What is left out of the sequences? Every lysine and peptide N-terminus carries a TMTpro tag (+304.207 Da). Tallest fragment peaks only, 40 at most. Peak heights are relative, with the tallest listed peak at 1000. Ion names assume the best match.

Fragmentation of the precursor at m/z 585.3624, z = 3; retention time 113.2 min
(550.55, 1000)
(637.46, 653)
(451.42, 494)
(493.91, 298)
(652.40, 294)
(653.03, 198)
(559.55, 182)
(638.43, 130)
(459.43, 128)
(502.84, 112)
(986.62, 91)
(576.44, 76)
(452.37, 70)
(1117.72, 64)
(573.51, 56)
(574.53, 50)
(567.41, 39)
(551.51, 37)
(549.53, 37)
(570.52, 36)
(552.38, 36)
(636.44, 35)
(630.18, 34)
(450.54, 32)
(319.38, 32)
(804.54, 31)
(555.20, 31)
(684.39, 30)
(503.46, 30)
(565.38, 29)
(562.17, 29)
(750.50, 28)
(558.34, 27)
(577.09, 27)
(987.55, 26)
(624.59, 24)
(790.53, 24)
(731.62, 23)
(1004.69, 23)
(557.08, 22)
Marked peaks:
m/z 451.42: y1
m/z 637.46: y2
m/z 319.38: y2++
m/z 750.50: y3
m/z 576.44: b3
m/z 804.54: b5
m/z 459.43: b6++
m/z 1004.69: b7
m/z 502.84: b7++
m/z 1117.72: b8
m/z 559.55: b8++
m/z 652.40: b9++
m/z 558.34: b3-H2O
m/z 986.62: b7-H2O
m/z 493.91: b7-H2O++
m/z 550.55: b8-H2O++
m/z 452.37: y1 13C
m/z 638.43: y2 13C
m/z 987.55: b7-H2O 13C
Best hit: GITIDISLWK
Confidence: secure
Elemental formula: C70[13C]14H138N14[15N]4O21
Calculated mass: 1753.0635 Da
Order not fixed by the main ion series: G1-T3, I4-D5

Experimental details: Sample: Homo sapiens. Sample conditions: strain: HEK293T; material: cultured cells; extract: AHA-labelled newly synthesized proteins, streptavidin enrichment. Enzyme used for proteolysis: trypsin. Instrument = Orbitrap Fusion Lumos; fragmentation = CID. Low-resolution MS/MS; allow 0.5 m/z on fragment masses.